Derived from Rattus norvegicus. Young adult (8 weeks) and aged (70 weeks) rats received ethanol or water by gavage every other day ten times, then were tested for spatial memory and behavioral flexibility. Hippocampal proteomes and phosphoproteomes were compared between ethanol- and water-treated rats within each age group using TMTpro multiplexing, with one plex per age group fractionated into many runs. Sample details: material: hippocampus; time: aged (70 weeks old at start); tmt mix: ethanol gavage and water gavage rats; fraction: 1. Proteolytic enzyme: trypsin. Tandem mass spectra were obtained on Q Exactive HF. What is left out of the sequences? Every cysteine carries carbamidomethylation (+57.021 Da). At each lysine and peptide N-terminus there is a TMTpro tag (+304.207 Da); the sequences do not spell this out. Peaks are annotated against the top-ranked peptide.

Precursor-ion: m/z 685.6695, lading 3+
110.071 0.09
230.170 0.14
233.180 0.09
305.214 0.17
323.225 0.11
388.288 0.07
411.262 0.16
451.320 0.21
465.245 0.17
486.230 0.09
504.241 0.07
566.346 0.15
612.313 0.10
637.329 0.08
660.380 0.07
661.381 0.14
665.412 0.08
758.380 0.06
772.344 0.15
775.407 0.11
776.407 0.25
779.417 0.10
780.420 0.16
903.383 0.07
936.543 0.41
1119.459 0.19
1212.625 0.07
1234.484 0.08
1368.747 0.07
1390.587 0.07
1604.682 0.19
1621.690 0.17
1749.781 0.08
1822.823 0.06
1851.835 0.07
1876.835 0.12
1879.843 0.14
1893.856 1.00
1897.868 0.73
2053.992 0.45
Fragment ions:
451.320,y1+
566.346,y2+
665.412,y3+
411.262,y4++
936.543,y5+
465.245,b1+
612.313,b2+
772.344,b3+
903.383,b4+
1119.459,b6+
1234.484,b7+
1390.587,b8+
1604.682,b10+
486.230,int. DDRV
305.214,cleaved tag
Putative peptide: CFCMTDDRVDK (secure)
Modifications: only the fixed ones; Formula: C73[13C]14H141N19[15N]4O27S3; Precursor mass error: -0.7 ppm; Matched intensity: 33%; Bonds covered: 9 of 10; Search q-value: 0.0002